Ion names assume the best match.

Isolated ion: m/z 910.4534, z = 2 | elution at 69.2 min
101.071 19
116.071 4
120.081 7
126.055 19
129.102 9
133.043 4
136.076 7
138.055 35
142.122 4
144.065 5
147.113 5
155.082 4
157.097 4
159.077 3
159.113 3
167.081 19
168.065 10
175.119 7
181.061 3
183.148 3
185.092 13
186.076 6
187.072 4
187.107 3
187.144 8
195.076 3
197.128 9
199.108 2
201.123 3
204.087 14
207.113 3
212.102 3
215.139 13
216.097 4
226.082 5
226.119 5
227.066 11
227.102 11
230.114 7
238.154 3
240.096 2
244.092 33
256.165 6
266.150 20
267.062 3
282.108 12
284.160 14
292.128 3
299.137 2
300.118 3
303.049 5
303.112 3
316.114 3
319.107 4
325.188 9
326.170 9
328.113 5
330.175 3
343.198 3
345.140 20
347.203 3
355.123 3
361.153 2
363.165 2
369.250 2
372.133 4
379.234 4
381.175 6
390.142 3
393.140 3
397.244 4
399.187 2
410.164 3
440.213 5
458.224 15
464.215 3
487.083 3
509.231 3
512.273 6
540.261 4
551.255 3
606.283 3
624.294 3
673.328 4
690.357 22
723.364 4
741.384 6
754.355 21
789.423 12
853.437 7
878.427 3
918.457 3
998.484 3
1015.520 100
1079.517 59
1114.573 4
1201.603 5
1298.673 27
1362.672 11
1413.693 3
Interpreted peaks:
- 1015.520: y9-CH4SO
- 1079.517: y9
- 1298.673: y12-CH4SO
- 690.357: y6-CH4SO
- 754.355: y6
- 266.150: internal PSV-H2O
- 345.140: internal TQD
- 101.071: imm. Q
- 458.224: b4
- 284.160: internal PSV
- 215.139: b2
- 789.423: y7-CH4SO
- 282.108: internal DPS-H2O
- 1362.672: y12
- 197.128: b2-H2O
- 325.188: b3-H2O
- 326.170: b3-NH3
- 187.144: a2
- 175.119: y1
- 136.076: imm. Y
- 741.384: b7
- 440.213: b4-H2O
- 673.328: y12-NH3 2+
- 540.261: y9 2+
- 723.364: b7-H2O
- 300.118: internal DPS
- 624.294: b6-H2O
- 330.175: y3-NH3
- 347.203: y3
- 343.198: b3
- 1413.693: y13-CH4SO
- 399.187: internal DPSV
Proposed sequence: LTQDPSVPEVPYM[+15.9949]TAR
Posterior probability: 90%
Mods: oxidation on M13; Elemental formula: C79H126N20O27S; Matched intensity: 54%; Bonds covered: 7 of 15; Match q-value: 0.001; Neutral mass: 1818.892 Da; Peptide ends: one end was not made by the enzyme; Residues the ladder does not order: L1-T2, P5-V7, P8-V10, P11-M13, T14-A15

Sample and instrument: Species: Arabidopsis thaliana. Conditions of this sample: genotype: FER-GFP transgenic; treatment: FER-GFP pull-down. Proteolytic enzyme: trypsin. Instrument and fragmentation method: Q Exactive Plus, HCD.